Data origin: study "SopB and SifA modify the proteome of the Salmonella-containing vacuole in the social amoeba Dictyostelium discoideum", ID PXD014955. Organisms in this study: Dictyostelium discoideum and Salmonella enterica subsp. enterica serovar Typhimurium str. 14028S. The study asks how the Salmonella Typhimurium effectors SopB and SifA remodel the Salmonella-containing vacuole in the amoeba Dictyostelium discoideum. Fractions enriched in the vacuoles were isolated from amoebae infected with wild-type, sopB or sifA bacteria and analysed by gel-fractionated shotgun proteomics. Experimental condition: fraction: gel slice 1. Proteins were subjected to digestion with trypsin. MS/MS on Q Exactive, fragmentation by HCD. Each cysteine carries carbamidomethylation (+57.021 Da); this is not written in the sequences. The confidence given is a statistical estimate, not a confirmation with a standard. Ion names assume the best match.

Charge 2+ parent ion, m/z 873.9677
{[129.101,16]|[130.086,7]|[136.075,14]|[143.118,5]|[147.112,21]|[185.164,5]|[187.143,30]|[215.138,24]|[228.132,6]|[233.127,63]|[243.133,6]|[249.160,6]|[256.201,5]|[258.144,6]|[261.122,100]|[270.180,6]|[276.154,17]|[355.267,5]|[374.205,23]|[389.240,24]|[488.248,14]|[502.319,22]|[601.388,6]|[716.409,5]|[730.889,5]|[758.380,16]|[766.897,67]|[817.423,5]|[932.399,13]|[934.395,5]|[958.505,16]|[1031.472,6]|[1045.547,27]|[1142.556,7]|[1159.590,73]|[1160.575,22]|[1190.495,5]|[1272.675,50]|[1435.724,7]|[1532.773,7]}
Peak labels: 147.112 y1; 276.154 y2; 389.240 y3; 502.319 y4; 601.388 y5; 716.409 y6; 958.505 y8; 1045.547 y9; 1159.590 y10; 1272.675 y11; 1435.724 y12; 1532.773 y13; 766.897 y13^2; 817.423 y14^2; 215.138 b2; 129.101 y1-H2O; 130.086 y1-NH3; 258.144 y2-H2O; 1142.556 y10-NH3; 758.380 y13-NH3^2; 187.143 a2; 228.132 int. IN; 233.127 int. PY-CO; 243.133 int. LE; 261.122 int. PY; 374.205 int. PYI; 488.248 int. PYIN; 136.075 imm(Y)
Shortlist: {"LTPYINSNQDVILEK": "secure, 99%"}
Formula: C78H127N19O26 | Calculated mass: 1745.9200 Da | Share of listed intensity explained: 88% | Bond coverage: 13 of 14 | Protein: DUF214 family protein (DDB_G0285663, Q54MU0) | Location: 434-448 | Order taken from the database: N8-Q9